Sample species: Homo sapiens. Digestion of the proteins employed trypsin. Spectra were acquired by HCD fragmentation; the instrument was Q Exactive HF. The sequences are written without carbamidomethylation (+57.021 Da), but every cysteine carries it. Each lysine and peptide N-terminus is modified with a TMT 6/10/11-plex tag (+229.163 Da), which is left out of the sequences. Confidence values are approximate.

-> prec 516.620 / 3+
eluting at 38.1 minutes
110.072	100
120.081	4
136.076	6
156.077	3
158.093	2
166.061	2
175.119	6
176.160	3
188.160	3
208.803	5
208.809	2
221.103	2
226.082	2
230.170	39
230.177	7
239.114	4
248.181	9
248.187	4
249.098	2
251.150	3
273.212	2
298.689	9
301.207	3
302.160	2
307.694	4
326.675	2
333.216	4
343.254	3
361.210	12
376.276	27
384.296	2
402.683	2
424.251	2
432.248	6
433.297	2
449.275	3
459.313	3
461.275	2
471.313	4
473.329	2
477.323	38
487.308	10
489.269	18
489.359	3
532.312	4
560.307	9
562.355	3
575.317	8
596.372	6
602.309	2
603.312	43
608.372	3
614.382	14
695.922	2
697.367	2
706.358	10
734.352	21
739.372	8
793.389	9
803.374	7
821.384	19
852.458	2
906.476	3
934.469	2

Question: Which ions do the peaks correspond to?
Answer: y1 +K at 376.276, y2 +T at 477.323, y3 +H at 614.382, y3^2+ at 307.694, b1 +M at 361.210, b2 +Q at 489.269, b3 +N at 603.312, b4 +M at 734.352, b5 +S at 821.384, b6 +I at 934.469, y2-H2O at 459.313, y3-H2O at 596.372, y3-H2O^2+ at 298.689, b5-H2O at 803.374, a1 at 333.216, a2 at 461.275, a3 at 575.317, a4 at 706.358, a5 at 793.389, a6 at 906.476, int. HT-H2O at 221.103, int. HT at 239.114, int. IH at 251.150, imm(H) at 110.072, cleaved tag at 230.170

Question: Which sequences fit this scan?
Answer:
- MQNMSIHTK	99%

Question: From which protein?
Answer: Keratin, type II cytoskeletal 8 (KRT8, P05787), residues 406 to 414.